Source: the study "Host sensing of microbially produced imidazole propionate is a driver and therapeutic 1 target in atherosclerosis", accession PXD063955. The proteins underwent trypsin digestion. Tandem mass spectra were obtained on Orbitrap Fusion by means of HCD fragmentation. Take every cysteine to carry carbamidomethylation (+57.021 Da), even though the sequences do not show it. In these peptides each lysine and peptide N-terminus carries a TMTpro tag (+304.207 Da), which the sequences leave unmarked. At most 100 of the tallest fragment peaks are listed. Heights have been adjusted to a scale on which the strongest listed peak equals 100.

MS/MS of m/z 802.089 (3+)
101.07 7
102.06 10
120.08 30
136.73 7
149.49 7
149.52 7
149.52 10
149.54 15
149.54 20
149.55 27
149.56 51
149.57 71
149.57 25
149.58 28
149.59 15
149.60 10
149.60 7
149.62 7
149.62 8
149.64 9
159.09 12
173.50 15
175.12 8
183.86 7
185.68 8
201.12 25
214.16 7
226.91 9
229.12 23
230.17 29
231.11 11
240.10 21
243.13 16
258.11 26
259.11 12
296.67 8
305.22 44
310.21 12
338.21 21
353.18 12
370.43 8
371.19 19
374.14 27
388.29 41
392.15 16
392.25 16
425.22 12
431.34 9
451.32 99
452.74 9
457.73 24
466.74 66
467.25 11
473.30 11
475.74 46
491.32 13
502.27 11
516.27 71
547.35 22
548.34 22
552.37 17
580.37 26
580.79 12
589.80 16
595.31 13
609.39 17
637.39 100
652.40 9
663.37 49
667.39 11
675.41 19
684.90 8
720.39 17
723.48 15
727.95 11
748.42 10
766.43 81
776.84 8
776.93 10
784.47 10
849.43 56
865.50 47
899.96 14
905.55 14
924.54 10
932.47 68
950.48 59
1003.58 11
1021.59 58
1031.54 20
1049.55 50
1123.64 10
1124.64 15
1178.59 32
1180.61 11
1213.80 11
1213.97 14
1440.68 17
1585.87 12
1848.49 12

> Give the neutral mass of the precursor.
The value is 2403.245 Da, the product of (m/z − 1.00728) and 3.

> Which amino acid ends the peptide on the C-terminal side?
Residue: lysine (K).

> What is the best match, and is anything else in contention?
* SVGDGETVEFDVVEGEK (prob. 0.90)

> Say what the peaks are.
102.06	E immonium
120.08	F immonium
305.22	whole tag
374.14	int EFD-H2O
392.15	int EFD
392.25	b1
451.32	y1
473.30	b2-H2O
491.32	b2
548.34	b3
580.37	y2
637.39	y3
663.37	b4
720.39	b5
748.42	y4-H2O
766.43	y4
849.43	b6
865.50	y5
932.47	b7-H2O
950.48	b7
1031.54	b8-H2O
1049.55	b8
1178.59	b9
1440.68	b11